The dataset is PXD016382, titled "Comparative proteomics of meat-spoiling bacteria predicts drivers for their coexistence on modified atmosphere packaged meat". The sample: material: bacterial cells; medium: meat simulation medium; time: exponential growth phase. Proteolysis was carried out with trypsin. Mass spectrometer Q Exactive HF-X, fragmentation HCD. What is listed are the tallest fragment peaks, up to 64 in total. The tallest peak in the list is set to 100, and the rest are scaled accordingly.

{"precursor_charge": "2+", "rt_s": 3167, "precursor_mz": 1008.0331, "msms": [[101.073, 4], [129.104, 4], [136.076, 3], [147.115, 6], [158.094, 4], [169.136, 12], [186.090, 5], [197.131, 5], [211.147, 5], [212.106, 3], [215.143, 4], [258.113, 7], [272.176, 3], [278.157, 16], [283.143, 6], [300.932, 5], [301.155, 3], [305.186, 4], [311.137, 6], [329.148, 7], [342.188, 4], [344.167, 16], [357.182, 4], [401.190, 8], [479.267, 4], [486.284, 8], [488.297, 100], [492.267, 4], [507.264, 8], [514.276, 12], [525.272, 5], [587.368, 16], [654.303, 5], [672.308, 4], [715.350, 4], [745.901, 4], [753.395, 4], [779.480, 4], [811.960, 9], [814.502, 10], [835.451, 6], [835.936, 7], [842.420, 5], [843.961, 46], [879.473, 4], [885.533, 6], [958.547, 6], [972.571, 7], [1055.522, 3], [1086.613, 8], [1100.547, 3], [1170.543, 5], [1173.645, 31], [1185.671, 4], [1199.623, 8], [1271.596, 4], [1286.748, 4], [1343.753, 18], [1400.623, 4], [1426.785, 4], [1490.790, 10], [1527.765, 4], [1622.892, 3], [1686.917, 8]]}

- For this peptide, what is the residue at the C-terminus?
  K, lysine.

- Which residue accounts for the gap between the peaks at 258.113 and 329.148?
  The spacing comes out at 71.035. That corresponds to alanine (A), residue mass 71.037.

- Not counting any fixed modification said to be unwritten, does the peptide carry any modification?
  Yes. To report: oxidation on M7.

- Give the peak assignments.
  488.297 y4, 843.961 y17²⁺, 1173.645 y12, 1343.753 y14, 278.157 y2, 587.368 y5, 344.167 int PVM[Oxidation], 169.136 int PV-CO, 514.276 int PVM[Oxidation]GI, 814.502 y8, 1490.790 y15, 811.960 y17-CH4SO²⁺, 507.264 b6-H2O, 1686.917 y17, 401.190 int PVM[Oxidation]G, 1086.613 y11, 972.571 y10, 329.148 b4, 258.113 b3, 147.115 y1, 311.137 b4-H2O, 885.533 y9, 835.451 y17-NH3²⁺, 525.272 b6, 842.420 b9, 211.147 int PI, 186.090 int AGG, 197.131 int PV, 654.303 b7-H2O, 1426.785 y15-CH4SO, 342.188 int PIM, 745.901 y15²⁺, 129.104 y1-H2O, 672.308 b7, 1527.765 b17, 879.473 y18²⁺, 301.155 a4

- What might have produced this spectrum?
  1. EAGAPVM[Oxidation]GISNSAGGIVPIMK | 0.99